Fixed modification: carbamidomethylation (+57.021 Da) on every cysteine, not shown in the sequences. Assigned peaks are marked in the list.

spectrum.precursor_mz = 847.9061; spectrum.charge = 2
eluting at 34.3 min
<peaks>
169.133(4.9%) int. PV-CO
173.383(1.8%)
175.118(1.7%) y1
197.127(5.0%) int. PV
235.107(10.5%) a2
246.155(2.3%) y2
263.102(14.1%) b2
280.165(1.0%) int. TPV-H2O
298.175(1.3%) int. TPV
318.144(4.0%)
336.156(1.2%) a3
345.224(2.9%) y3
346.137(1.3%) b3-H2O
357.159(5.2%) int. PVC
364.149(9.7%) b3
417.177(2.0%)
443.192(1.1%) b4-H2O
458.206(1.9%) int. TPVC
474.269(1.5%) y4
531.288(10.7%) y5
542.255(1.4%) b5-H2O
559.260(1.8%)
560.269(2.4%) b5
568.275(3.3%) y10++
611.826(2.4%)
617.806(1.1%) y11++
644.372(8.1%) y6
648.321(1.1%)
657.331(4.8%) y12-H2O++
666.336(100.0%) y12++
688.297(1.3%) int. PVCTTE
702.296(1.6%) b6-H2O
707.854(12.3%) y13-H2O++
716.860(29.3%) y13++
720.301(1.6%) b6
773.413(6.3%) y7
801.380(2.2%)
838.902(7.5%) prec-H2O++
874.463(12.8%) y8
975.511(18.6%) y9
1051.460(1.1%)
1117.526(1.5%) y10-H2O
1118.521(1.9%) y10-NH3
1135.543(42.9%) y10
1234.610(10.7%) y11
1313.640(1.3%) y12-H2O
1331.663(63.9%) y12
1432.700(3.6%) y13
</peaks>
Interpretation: DFTPVCTTELGEVAR (prob. 99%)
Modifications: only the fixed ones
Mass error: -0.3 ppm
Share of listed intensity explained: 96%
Backbone bonds with an ion: 13 of 14
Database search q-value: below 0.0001
Precursor neutral mass: 1693.798 Da

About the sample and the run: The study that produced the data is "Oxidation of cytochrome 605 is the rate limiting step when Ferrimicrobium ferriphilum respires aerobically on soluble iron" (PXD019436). Organism of origin: Ferrimicrobium acidiphilum DSM 19497. Conditions of this sample: strain: DSM 19497; material: cells. Proteins were subjected to digestion with trypsin. Note that the data were acquired on Orbitrap Fusion with HCD fragmentation.